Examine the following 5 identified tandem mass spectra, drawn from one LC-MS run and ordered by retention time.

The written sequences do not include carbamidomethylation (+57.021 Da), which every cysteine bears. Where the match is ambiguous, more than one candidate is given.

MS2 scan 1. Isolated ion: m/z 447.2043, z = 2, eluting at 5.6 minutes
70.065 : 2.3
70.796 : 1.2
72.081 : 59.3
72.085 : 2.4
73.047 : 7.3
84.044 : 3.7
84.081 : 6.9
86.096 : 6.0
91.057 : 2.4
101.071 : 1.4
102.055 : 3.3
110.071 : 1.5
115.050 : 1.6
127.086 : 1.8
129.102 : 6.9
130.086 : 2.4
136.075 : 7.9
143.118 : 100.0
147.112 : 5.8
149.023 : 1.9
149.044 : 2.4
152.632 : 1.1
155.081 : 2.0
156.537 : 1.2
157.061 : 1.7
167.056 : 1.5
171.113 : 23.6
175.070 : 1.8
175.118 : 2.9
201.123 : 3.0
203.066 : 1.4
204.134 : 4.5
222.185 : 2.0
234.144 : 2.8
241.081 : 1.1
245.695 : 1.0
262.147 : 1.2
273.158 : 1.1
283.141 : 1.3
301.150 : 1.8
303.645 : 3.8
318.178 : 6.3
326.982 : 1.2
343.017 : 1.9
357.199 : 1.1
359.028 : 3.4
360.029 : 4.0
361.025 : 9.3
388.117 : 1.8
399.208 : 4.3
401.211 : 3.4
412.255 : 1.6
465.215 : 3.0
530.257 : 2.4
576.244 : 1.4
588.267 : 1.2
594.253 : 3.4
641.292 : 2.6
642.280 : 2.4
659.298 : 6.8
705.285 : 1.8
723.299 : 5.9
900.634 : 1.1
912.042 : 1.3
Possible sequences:
* AVEEM(ox)NGK (prob. 0.99)
PTMs: oxidation on M5
Calculated monoisotopic mass: 892.3960 Da
Precursor error: -2.2 ppm
Precursor neutral mass: 892.394 Da
Fragment matches:
70.065 : 2.3 (n/a)
70.796 : 1.2 (n/a)
72.081 : 59.3 (V immonium)
72.085 : 2.4 (n/a)
73.047 : 7.3 (n/a)
84.044 : 3.7 (E-H2O immonium)
84.081 : 6.9 (K-NH3 immonium)
86.096 : 6.0 (n/a)
91.057 : 2.4 (n/a)
101.071 : 1.4 (n/a)
102.055 : 3.3 (E immonium)
110.071 : 1.5 (n/a)
115.050 : 1.6 (n/a)
127.086 : 1.8 (n/a)
129.102 : 6.9 (y1-H2O)
130.086 : 2.4 (y1-NH3)
136.075 : 7.9 (n/a)
143.118 : 100.0 (a2)
147.112 : 5.8 (y1)
149.023 : 1.9 (n/a)
149.044 : 2.4 (n/a)
152.632 : 1.1 (n/a)
155.081 : 2.0 (n/a)
156.537 : 1.2 (n/a)
157.061 : 1.7 (n/a)
167.056 : 1.5 (n/a)
171.113 : 23.6 (b2)
175.070 : 1.8 (n/a)
175.118 : 2.9 (n/a)
201.123 : 3.0 (n/a)
203.066 : 1.4 (n/a)
204.134 : 4.5 (y2)
222.185 : 2.0 (n/a)
234.144 : 2.8 (n/a)
241.081 : 1.1 (n/a)
245.695 : 1.0 (n/a)
262.147 : 1.2 (n/a)
273.158 : 1.1 (n/a)
283.141 : 1.3 (n/a)
301.150 : 1.8 (y3-NH3)
303.645 : 3.8 (n/a)
318.178 : 6.3 (y3)
326.982 : 1.2 (n/a)
343.017 : 1.9 (n/a)
357.199 : 1.1 (n/a)
359.028 : 3.4 (n/a)
360.029 : 4.0 (n/a)
361.025 : 9.3 (n/a)
388.117 : 1.8 (n/a)
399.208 : 4.3 (n/a)
401.211 : 3.4 (y4-CH4SO)
412.255 : 1.6 (n/a)
465.215 : 3.0 (y4)
530.257 : 2.4 (y5-CH4SO)
576.244 : 1.4 (b5)
588.267 : 1.2 (n/a)
594.253 : 3.4 (y5)
641.292 : 2.6 (n/a)
642.280 : 2.4 (n/a)
659.298 : 6.8 (y6-CH4SO)
705.285 : 1.8 (y6-H2O)
723.299 : 5.9 (y6)
900.634 : 1.1 (n/a)
912.042 : 1.3 (n/a)

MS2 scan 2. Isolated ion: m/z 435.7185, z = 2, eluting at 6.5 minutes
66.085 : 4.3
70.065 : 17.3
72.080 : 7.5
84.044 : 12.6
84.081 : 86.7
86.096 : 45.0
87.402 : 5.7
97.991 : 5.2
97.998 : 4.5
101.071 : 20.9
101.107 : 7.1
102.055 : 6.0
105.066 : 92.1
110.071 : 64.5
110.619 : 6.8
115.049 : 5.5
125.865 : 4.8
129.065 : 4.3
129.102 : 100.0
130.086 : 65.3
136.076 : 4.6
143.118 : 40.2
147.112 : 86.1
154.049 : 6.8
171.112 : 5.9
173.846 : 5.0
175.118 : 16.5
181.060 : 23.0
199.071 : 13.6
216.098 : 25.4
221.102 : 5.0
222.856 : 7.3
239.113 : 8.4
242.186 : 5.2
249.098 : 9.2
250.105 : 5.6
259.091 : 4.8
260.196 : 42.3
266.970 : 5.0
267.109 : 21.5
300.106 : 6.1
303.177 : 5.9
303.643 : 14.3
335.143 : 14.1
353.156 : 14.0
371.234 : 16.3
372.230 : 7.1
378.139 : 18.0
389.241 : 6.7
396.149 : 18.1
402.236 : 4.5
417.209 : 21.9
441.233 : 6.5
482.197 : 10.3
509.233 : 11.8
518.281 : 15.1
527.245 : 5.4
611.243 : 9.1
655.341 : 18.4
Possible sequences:
* SQHEELK (prob. 0.99)
PTMs: none
Calculated monoisotopic mass: 869.4243 Da
Precursor error: -2.1 ppm
Precursor neutral mass: 869.422 Da
Fragment matches:
66.085 : 4.3 (n/a)
70.065 : 17.3 (n/a)
72.080 : 7.5 (n/a)
84.044 : 12.6 (E-H2O immonium)
84.081 : 86.7 (K-NH3 immonium)
86.096 : 45.0 (L/I immonium)
87.402 : 5.7 (n/a)
97.991 : 5.2 (n/a)
97.998 : 4.5 (n/a)
101.071 : 20.9 (Q immonium)
101.107 : 7.1 (K immonium)
102.055 : 6.0 (E immonium)
105.066 : 92.1 (n/a)
110.071 : 64.5 (H immonium)
110.619 : 6.8 (n/a)
115.049 : 5.5 (n/a)
125.865 : 4.8 (n/a)
129.065 : 4.3 (n/a)
129.102 : 100.0 (y1-H2O)
130.086 : 65.3 (y1-NH3)
136.076 : 4.6 (n/a)
143.118 : 40.2 (n/a)
147.112 : 86.1 (y1)
154.049 : 6.8 (n/a)
171.112 : 5.9 (n/a)
173.846 : 5.0 (n/a)
175.118 : 16.5 (n/a)
181.060 : 23.0 (n/a)
199.071 : 13.6 (b2-NH3)
216.098 : 25.4 (b2)
221.102 : 5.0 (n/a)
222.856 : 7.3 (n/a)
239.113 : 8.4 (n/a)
242.186 : 5.2 (y2-H2O)
249.098 : 9.2 (n/a)
250.105 : 5.6 (n/a)
259.091 : 4.8 (n/a)
260.196 : 42.3 (y2)
266.970 : 5.0 (n/a)
267.109 : 21.5 (n/a)
300.106 : 6.1 (n/a)
303.177 : 5.9 (n/a)
303.643 : 14.3 (n/a)
335.143 : 14.1 (b3-H2O)
353.156 : 14.0 (b3)
371.234 : 16.3 (n/a)
372.230 : 7.1 (n/a)
378.139 : 18.0 (HEE-H2O internal)
389.241 : 6.7 (y3)
396.149 : 18.1 (HEE internal)
402.236 : 4.5 (n/a)
417.209 : 21.9 (n/a)
441.233 : 6.5 (n/a)
482.197 : 10.3 (b4)
509.233 : 11.8 (HEEL internal)
518.281 : 15.1 (y4)
527.245 : 5.4 (n/a)
611.243 : 9.1 (b5)
655.341 : 18.4 (y5)

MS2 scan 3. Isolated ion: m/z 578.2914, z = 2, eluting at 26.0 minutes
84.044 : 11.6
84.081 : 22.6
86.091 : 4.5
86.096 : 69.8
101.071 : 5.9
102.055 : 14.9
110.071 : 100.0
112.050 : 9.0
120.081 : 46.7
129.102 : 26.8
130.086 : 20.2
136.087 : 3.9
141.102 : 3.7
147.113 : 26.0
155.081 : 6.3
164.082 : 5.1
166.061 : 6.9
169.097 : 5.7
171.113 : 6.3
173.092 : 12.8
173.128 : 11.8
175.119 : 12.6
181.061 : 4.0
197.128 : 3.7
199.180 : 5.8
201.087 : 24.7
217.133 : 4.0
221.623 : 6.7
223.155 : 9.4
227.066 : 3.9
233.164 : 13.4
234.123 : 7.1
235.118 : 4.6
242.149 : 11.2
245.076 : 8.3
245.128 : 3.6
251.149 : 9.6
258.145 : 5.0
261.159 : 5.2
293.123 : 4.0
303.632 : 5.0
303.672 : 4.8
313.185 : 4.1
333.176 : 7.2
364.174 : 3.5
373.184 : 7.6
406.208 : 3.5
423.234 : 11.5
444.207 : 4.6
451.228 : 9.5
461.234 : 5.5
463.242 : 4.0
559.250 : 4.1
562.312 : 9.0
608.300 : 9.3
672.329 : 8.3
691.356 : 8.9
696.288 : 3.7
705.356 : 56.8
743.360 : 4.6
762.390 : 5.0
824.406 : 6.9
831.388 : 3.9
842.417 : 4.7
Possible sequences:
* AEIHPFQGEK (prob. 0.99)
PTMs: none
Calculated monoisotopic mass: 1154.5720 Da
Precursor error: -3.3 ppm
Precursor neutral mass: 1154.568 Da
Fragment matches:
84.044 : 11.6 (E-H2O immonium)
84.081 : 22.6 (K-NH3 immonium)
86.091 : 4.5 (n/a)
86.096 : 69.8 (L/I immonium)
101.071 : 5.9 (Q immonium)
102.055 : 14.9 (E immonium)
110.071 : 100.0 (H immonium)
112.050 : 9.0 (n/a)
120.081 : 46.7 (F immonium)
129.102 : 26.8 (y1-H2O)
130.086 : 20.2 (y1-NH3)
136.087 : 3.9 (n/a)
141.102 : 3.7 (n/a)
147.113 : 26.0 (y1)
155.081 : 6.3 (n/a)
164.082 : 5.1 (n/a)
166.061 : 6.9 (n/a)
169.097 : 5.7 (n/a)
171.113 : 6.3 (n/a)
173.092 : 12.8 (a2)
173.128 : 11.8 (n/a)
175.119 : 12.6 (n/a)
181.061 : 4.0 (n/a)
197.128 : 3.7 (n/a)
199.180 : 5.8 (n/a)
201.087 : 24.7 (b2)
217.133 : 4.0 (PF-CO internal)
221.623 : 6.7 (n/a)
223.155 : 9.4 (IH-CO internal)
227.066 : 3.9 (n/a)
233.164 : 13.4 (n/a)
234.123 : 7.1 (n/a)
235.118 : 4.6 (HP internal)
242.149 : 11.2 (n/a)
245.076 : 8.3 (n/a)
245.128 : 3.6 (PF internal)
251.149 : 9.6 (IH internal)
258.145 : 5.0 (y2-H2O)
261.159 : 5.2 (n/a)
293.123 : 4.0 (n/a)
303.632 : 5.0 (n/a)
303.672 : 4.8 (n/a)
313.185 : 4.1 (n/a)
333.176 : 7.2 (y3)
364.174 : 3.5 (n/a)
373.184 : 7.6 (PFQ internal)
406.208 : 3.5 (n/a)
423.234 : 11.5 (a4)
444.207 : 4.6 (y4-NH3)
451.228 : 9.5 (b4)
461.234 : 5.5 (y4)
463.242 : 4.0 (n/a)
559.250 : 4.1 (PFQGE internal)
562.312 : 9.0 (n/a)
608.300 : 9.3 (y5)
672.329 : 8.3 (n/a)
691.356 : 8.9 (n/a)
696.288 : 3.7 (n/a)
705.356 : 56.8 (y6)
743.360 : 4.6 (n/a)
762.390 : 5.0 (n/a)
824.406 : 6.9 (y7-H2O)
831.388 : 3.9 (n/a)
842.417 : 4.7 (y7)

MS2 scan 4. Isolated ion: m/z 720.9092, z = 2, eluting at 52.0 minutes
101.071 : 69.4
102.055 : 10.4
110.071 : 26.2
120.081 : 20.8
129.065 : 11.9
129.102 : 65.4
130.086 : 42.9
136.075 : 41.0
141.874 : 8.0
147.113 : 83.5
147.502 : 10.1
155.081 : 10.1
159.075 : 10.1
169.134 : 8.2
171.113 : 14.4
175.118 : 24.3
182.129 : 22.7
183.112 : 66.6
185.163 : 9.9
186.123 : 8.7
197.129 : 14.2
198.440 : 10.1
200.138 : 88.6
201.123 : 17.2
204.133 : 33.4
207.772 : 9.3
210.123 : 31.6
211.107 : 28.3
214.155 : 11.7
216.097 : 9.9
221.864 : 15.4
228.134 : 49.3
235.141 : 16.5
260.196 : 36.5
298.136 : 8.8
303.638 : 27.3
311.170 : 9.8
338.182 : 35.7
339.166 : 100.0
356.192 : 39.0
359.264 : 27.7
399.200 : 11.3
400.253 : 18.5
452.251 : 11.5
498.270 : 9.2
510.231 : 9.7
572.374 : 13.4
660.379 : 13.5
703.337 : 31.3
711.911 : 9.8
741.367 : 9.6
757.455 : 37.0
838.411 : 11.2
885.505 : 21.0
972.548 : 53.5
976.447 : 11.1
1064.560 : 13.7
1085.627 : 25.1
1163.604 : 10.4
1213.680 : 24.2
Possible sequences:
* QVQLSQGQNVVIK (prob. 0.99)
PTMs: none
Calculated monoisotopic mass: 1439.8096 Da
Precursor error: -4.0 ppm
Precursor neutral mass: 1439.804 Da
Fragment matches:
101.071 : 69.4 (a1)
102.055 : 10.4 (n/a)
110.071 : 26.2 (n/a)
120.081 : 20.8 (n/a)
129.065 : 11.9 (n/a)
129.102 : 65.4 (y1-H2O)
130.086 : 42.9 (y1-NH3)
136.075 : 41.0 (n/a)
141.874 : 8.0 (n/a)
147.113 : 83.5 (y1)
147.502 : 10.1 (n/a)
155.081 : 10.1 (n/a)
159.075 : 10.1 (n/a)
169.134 : 8.2 (n/a)
171.113 : 14.4 (n/a)
175.118 : 24.3 (n/a)
182.129 : 22.7 (n/a)
183.112 : 66.6 (LS-H2O internal)
185.163 : 9.9 (n/a)
186.123 : 8.7 (n/a)
197.129 : 14.2 (n/a)
198.440 : 10.1 (n/a)
200.138 : 88.6 (a2)
201.123 : 17.2 (LS internal)
204.133 : 33.4 (n/a)
207.772 : 9.3 (n/a)
210.123 : 31.6 (b2-H2O)
211.107 : 28.3 (b2-NH3)
214.155 : 11.7 (n/a)
216.097 : 9.9 (SQ internal)
221.864 : 15.4 (n/a)
228.134 : 49.3 (b2)
235.141 : 16.5 (n/a)
260.196 : 36.5 (y2)
298.136 : 8.8 (n/a)
303.638 : 27.3 (n/a)
311.170 : 9.8 (n/a)
338.182 : 35.7 (b3-H2O)
339.166 : 100.0 (b3-NH3)
356.192 : 39.0 (b3)
359.264 : 27.7 (y3)
399.200 : 11.3 (GQNV internal)
400.253 : 18.5 (n/a)
452.251 : 11.5 (b4-NH3)
498.270 : 9.2 (n/a)
510.231 : 9.7 (n/a)
572.374 : 13.4 (y5)
660.379 : 13.5 (n/a)
703.337 : 31.3 (n/a)
711.911 : 9.8 (parent-H2O++)
741.367 : 9.6 (n/a)
757.455 : 37.0 (y7)
838.411 : 11.2 (n/a)
885.505 : 21.0 (y8)
972.548 : 53.5 (y9)
976.447 : 11.1 (n/a)
1064.560 : 13.7 (n/a)
1085.627 : 25.1 (y10)
1163.604 : 10.4 (b11-H2O)
1213.680 : 24.2 (y11)

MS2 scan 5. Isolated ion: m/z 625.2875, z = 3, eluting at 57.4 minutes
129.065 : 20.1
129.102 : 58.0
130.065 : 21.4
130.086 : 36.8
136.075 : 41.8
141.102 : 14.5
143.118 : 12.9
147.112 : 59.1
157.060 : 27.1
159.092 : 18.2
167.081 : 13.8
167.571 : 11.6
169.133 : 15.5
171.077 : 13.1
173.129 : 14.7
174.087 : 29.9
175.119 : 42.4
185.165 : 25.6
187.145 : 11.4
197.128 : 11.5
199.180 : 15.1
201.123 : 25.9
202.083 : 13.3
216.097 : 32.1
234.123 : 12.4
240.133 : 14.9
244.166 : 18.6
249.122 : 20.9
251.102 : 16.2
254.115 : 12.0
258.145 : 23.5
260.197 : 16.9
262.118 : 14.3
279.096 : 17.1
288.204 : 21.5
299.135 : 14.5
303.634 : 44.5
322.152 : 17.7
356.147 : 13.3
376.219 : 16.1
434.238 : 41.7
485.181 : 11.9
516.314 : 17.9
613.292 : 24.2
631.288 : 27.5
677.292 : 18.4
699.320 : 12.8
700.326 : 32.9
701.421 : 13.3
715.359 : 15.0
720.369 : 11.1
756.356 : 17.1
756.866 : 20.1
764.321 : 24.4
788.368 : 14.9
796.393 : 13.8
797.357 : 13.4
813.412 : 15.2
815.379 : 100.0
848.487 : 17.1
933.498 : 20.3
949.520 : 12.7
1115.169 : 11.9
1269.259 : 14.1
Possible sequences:
* NSPPPYGFHLSPEEM(ox)R (prob. 0.90)
PTMs: oxidation on M15
Calculated monoisotopic mass: 1872.8465 Da
Precursor error: -3.1 ppm
Precursor neutral mass: 1872.841 Da
Fragment matches:
129.065 : 20.1 (n/a)
129.102 : 58.0 (n/a)
130.065 : 21.4 (n/a)
130.086 : 36.8 (n/a)
136.075 : 41.8 (Y immonium)
141.102 : 14.5 (n/a)
143.118 : 12.9 (n/a)
147.112 : 59.1 (n/a)
157.060 : 27.1 (n/a)
159.092 : 18.2 (n/a)
167.081 : 13.8 (n/a)
167.571 : 11.6 (n/a)
169.133 : 15.5 (n/a)
171.077 : 13.1 (n/a)
173.129 : 14.7 (n/a)
174.087 : 29.9 (a2)
175.119 : 42.4 (y1)
185.165 : 25.6 (n/a)
187.145 : 11.4 (n/a)
197.128 : 11.5 (n/a)
199.180 : 15.1 (n/a)
201.123 : 25.9 (n/a)
202.083 : 13.3 (b2)
216.097 : 32.1 (n/a)
234.123 : 12.4 (n/a)
240.133 : 14.9 (n/a)
244.166 : 18.6 (n/a)
249.122 : 20.9 (n/a)
251.102 : 16.2 (n/a)
254.115 : 12.0 (n/a)
258.145 : 23.5 (n/a)
260.197 : 16.9 (n/a)
262.118 : 14.3 (n/a)
279.096 : 17.1 (n/a)
288.204 : 21.5 (n/a)
299.135 : 14.5 (b3)
303.634 : 44.5 (n/a)
322.152 : 17.7 (y2)
356.147 : 13.3 (n/a)
376.219 : 16.1 (n/a)
434.238 : 41.7 (n/a)
485.181 : 11.9 (n/a)
516.314 : 17.9 (n/a)
613.292 : 24.2 (y5-CH4SO)
631.288 : 27.5 (n/a)
677.292 : 18.4 (y5)
699.320 : 12.8 (n/a)
700.326 : 32.9 (y6-CH4SO)
701.421 : 13.3 (n/a)
715.359 : 15.0 (n/a)
720.369 : 11.1 (n/a)
756.356 : 17.1 (n/a)
756.866 : 20.1 (n/a)
764.321 : 24.4 (y6)
788.368 : 14.9 (y13++)
796.393 : 13.8 (n/a)
797.357 : 13.4 (n/a)
813.412 : 15.2 (y7-CH4SO)
815.379 : 100.0 (n/a)
848.487 : 17.1 (n/a)
933.498 : 20.3 (n/a)
949.520 : 12.7 (n/a)
1115.169 : 11.9 (n/a)
1269.259 : 14.1 (n/a)

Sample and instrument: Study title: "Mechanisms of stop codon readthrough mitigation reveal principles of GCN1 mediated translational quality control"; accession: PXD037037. The study's record names Caenorhabditis elegans and Homo sapiens. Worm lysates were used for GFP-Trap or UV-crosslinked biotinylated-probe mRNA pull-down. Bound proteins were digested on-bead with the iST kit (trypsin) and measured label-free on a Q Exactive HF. The enzyme used for digestion was trypsin. Instrument: Q Exactive HF; fragmentation: HCD.